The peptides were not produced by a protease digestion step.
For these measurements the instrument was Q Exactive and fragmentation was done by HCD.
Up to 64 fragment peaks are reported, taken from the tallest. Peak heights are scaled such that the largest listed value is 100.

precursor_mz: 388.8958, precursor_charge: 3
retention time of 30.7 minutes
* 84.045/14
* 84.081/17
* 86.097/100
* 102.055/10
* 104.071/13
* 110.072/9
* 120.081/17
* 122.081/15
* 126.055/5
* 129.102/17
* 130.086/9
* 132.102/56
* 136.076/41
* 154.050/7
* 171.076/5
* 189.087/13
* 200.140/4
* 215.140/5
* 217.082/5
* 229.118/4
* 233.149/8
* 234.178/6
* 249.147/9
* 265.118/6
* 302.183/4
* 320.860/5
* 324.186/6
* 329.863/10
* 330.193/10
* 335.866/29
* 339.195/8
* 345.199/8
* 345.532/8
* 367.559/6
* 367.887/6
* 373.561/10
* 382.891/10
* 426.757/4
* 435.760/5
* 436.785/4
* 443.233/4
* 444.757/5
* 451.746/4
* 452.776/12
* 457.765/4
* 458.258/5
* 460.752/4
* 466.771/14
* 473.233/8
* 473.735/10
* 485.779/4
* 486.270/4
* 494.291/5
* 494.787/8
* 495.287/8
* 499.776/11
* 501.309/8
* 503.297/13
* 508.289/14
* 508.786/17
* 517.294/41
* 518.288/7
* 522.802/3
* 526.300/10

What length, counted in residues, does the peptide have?
Residue count: 9.

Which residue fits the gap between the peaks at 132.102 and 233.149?
It works out to 101.047, which fits threonine (T) (residue mass 101.048).

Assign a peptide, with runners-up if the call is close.
YERKKNLTL
Confidence: very high

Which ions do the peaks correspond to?
immonium E-H2O 84.045, immonium K-NH3 84.081, immonium L/I 86.097, immonium E 102.055, y1 132.102, immonium Y 136.076, y2-H2O 215.140, y2 233.149, a2 265.118, p-H2O^3 382.891, y7^2 436.785, b7-H2O^2 457.765, b7-NH3^2 458.258, b7^2 466.771, y8^2 501.309, b8-H2O^2 508.289, b8-NH3^2 508.786, b8^2 517.294

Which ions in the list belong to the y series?
y1, y2, y7 and y8.